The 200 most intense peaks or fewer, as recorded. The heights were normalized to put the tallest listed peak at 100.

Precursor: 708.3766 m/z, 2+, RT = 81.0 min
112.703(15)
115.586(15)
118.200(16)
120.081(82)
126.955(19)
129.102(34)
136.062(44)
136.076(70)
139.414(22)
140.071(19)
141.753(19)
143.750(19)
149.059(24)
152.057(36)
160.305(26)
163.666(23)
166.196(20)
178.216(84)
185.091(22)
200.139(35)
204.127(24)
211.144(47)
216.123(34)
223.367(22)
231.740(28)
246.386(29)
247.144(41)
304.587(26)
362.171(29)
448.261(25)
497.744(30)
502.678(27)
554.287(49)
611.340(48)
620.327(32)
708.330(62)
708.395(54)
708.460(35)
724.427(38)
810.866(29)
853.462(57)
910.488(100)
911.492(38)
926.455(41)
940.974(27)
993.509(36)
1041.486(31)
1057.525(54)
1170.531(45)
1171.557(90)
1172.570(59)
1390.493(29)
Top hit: IPIGTEIEGM[Oxidation]NIL, probability 99%
PTMs: oxidation on M10
Precursor error: +0.6 ppm
Explained intensity: 27%
Bonds covered: 7 of 12
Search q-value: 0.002
Species: Homo sapiens
Ions assigned:
910.488: b9+
1171.557: b11+
1172.570: b11+ isotope
853.462: b8+
1057.525: b10+
611.340: b6+
211.144: b2+
724.427: b7+
911.492: b9+ isotope

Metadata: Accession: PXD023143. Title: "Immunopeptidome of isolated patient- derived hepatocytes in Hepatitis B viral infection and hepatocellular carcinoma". The sample was taken from Homo sapiens. The sample: extract: HLA-I bound peptides (immunoprecipitation). No protease digestion was performed before the peptides were measured. Setup: Orbitrap Fusion Lumos, HCD.